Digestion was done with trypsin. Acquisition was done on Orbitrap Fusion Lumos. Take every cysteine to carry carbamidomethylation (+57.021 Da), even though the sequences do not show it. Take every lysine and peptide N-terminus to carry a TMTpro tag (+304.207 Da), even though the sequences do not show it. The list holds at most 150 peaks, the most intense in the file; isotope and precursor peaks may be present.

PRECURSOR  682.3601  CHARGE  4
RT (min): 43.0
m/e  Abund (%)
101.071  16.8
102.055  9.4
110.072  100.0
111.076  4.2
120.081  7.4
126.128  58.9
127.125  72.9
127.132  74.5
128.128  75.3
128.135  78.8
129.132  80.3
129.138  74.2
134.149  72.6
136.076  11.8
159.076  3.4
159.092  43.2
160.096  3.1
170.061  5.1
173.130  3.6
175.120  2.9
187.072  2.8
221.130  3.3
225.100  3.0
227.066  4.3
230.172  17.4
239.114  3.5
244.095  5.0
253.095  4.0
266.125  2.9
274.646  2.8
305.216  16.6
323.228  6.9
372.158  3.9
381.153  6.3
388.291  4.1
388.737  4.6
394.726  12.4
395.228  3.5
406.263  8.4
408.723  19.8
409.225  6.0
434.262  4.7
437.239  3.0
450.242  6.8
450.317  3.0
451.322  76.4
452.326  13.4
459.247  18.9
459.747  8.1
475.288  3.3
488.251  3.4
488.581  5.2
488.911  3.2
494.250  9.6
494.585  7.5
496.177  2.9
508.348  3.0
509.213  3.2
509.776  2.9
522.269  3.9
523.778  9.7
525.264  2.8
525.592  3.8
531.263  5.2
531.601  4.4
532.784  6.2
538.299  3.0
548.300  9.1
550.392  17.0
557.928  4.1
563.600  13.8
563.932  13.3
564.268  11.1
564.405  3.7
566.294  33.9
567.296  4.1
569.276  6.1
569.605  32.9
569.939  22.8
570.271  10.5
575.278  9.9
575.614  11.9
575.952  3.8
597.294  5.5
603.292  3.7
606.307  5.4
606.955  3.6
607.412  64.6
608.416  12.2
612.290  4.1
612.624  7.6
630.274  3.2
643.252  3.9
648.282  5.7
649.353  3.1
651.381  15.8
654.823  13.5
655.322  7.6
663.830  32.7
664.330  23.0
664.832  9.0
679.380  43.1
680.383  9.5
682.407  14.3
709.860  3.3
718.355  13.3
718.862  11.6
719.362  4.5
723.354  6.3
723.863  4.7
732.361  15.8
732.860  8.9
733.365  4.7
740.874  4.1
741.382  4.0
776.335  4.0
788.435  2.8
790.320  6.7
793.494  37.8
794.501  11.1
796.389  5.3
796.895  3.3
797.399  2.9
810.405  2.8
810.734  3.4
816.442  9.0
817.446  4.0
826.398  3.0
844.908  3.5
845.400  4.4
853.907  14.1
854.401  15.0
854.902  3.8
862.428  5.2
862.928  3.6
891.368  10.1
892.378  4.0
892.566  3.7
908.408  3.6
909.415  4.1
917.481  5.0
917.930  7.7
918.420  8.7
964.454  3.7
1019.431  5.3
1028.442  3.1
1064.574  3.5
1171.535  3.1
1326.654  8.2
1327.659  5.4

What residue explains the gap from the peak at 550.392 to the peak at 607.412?
The distance between the peaks is 57.020, which fits the residue mass of glycine (G), 57.021.

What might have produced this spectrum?
1. TCIHTFFDHQDQVWGVK, 99%

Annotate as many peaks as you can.
101.071 = imm. Q, 110.072 = imm. H, 111.076 = imm. H iso1, 120.081 = imm. F, 126.128 = reporter ion, 127.125 = reporter ion, 127.132 = reporter ion, 128.128 = reporter ion, 128.135 = reporter ion, 129.132 = reporter ion, 129.138 = reporter ion, 134.149 = reporter ion, 159.092 = imm. W, 160.096 = imm. W iso1, 225.100 = int(DH-CO), 239.114 = int(HT), 244.095 = int(QD), 253.095 = int(DH), 266.125 = int(HQ), 305.216 = cleaved tag, 381.153 = int(DHQ), 388.737 = y4-NH3^2+, 406.263 = b1, 408.723 = b4^2+, 409.225 = b4^2+ iso1, 450.242 = b5-H2O^2+, 451.322 = y1, 452.326 = y1 iso1, 459.247 = b5^2+, 459.747 = b5^2+ iso1, 488.581 = b9^3+, 488.911 = b9^3+ iso1, 509.213 = int(HQDQ), 523.778 = b6-H2O^2+, 531.263 = b10^3+, 531.601 = b10^3+ iso1, 532.784 = b6^2+, 538.299 = a2, 550.392 = y2, 566.294 = b2, 567.296 = b2 iso1, 569.605 = b11^3+, 569.939 = b11^3+ iso1, 570.271 = b11^3+ iso2, 607.412 = y3, 608.416 = y3 iso1, 612.290 = b12^3+, 612.624 = b12^3+ iso1, 651.381 = a3, 654.823 = b8-H2O^2+, 655.322 = b8-H2O^2+ iso1, 663.830 = b8^2+, 664.330 = b8^2+ iso1, 664.832 = b8^2+ iso2, 679.380 = b3, 680.383 = b3 iso1, 723.354 = b9-H2O^2+, 732.361 = b9^2+, 732.860 = b9^2+ iso1, 733.365 = b9^2+ iso2, 793.494 = y4, 794.501 = y4 iso1, 796.389 = b10^2+, 796.895 = b10^2+ iso1, 797.399 = b10^2+ iso2, 816.442 = b4, 817.446 = b4 iso1, 844.908 = b11-H2O^2+, 845.400 = b11-NH3^2+, 853.907 = b11^2+, 854.401 = b11^2+ iso1, 854.902 = b11^2+ iso2, 892.566 = y5, 909.415 = b12-NH3^2+, 917.481 = b5, 917.930 = b12^2+, 1326.654 = b8, 1327.659 = b8 iso1

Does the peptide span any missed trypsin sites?
The peptide contains none.

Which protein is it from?
Superkiller complex protein 8 (Skic8, Q9ERF3), residues 265 to 281.